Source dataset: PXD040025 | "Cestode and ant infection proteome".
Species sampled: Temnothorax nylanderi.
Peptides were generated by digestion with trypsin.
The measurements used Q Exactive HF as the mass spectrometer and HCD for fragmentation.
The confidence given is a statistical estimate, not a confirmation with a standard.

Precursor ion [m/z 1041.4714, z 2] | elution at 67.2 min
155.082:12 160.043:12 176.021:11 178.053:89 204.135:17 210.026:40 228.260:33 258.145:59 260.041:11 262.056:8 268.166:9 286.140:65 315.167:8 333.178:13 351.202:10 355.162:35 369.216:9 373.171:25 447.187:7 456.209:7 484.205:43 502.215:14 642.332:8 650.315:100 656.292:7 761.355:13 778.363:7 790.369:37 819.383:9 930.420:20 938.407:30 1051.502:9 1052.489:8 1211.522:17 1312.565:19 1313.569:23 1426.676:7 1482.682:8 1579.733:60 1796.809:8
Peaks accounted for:
204.135 y2 +GK
333.178 y3 +E
650.315 y6 +PGY
938.407 y8 +C(+57.02)Q
1211.522 y10 +C(+57.02)I
1312.565 y11 +T
315.167 y3-H2O
761.355 y7-NH3
447.187 int(PGYE)
1313.569 y11 M+1
Candidate sequences:
1) VESEPDLTC(+57.02)IC(+57.02)QPGYEGK (confidence 90%)
PTMs: carbamidomethylation on C9 and carbamidomethylation on C11; Formula: C87H136N22O33S2; Calculated monoisotopic mass: 2080.9082 Da; Share of listed intensity explained: 27%; Cleavages seen: 6 of 17; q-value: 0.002; Protein match: Kielin/chordin-like protein isoform X1 (LOC112466885, A0A6J1R7I0); Neutral mass: 2080.928 Da; Cleavage: one end was not made by the enzyme